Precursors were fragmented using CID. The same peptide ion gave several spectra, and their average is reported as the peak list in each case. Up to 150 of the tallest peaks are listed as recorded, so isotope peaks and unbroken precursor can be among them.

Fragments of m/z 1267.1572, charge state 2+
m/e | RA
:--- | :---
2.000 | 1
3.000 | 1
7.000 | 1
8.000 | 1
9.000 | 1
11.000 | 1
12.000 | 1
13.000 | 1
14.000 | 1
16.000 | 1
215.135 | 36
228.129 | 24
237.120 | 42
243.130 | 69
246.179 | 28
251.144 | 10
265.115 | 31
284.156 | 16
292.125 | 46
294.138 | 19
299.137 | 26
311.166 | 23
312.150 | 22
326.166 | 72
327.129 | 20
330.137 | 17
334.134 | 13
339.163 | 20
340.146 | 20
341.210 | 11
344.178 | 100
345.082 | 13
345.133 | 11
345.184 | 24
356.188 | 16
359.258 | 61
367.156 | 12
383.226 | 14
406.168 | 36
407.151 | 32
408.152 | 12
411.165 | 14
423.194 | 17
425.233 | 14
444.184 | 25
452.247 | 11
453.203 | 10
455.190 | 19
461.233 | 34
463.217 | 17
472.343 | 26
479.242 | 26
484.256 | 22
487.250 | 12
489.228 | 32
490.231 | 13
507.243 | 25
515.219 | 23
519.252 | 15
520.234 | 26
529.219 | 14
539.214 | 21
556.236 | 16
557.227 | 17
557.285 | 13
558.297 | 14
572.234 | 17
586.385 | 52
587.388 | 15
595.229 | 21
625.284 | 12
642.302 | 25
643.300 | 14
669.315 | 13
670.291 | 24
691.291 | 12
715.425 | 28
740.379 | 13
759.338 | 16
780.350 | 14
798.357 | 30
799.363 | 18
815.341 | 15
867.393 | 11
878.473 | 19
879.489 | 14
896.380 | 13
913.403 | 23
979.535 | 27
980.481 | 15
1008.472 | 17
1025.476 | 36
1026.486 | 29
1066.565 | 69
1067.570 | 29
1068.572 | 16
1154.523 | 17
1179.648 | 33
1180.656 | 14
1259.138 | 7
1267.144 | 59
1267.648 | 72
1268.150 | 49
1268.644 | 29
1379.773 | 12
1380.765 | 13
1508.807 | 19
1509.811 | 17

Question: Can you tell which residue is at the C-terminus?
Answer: Lysine, written K.

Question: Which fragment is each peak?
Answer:
ion	m/z
a2	215.135
internal-NI	228.129
internal-TY-CO	237.120
b2	243.130
y2	246.179
internal-TY	265.115
internal-YQ	292.125
internal-YY-CO	299.137
b3-H2O	326.166
internal-YY	327.129
internal-NII	341.210
b3	344.178
b3 isotope	345.184
internal-QNI	356.188
y3	359.258
internal-YQN	406.168
internal-YEN	407.151
internal-YEN isotope	408.152
internal-YYQ	455.190
y4	472.343
a4	479.242
b4-H2O	489.228
b4-H2O isotope	490.231
b4	507.243
internal-YQNI	519.252
internal-YENI	520.234
internal-TYYQ	556.236
y5	586.385
y5 isotope	587.388
a5	642.302
a5 isotope	643.300
b5	670.291
y6	715.425
b6-H2O	780.350
b6	798.357
b6 isotope	799.363
y8	979.535
b8	1025.476
b8 isotope	1026.486
y9	1066.565
y9 isotope	1067.570
y9 2nd isotope	1068.572
b9	1154.523
y10	1179.648
y10 isotope	1180.656
prec++	1267.144
prec++ isotope	1267.648
prec++ 2nd isotope	1268.150
prec++ 3rd isotope	1268.644
y12	1379.773
y12 isotope	1380.765
y13	1508.807
y13 isotope	1509.811

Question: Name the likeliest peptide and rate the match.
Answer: LETYYQNIESLLSTYENIIVK (confidence 0.99)

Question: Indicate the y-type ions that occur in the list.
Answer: y2, y3, y4, y5, y6, y8, y9, y10, y12 and y13.

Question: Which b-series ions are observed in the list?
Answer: b2, b3, b4, b5, b6, b8 and b9.

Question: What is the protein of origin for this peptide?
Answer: Adenylate kinase, chloroplastic (ADK1, P43188), residues 170 to 190.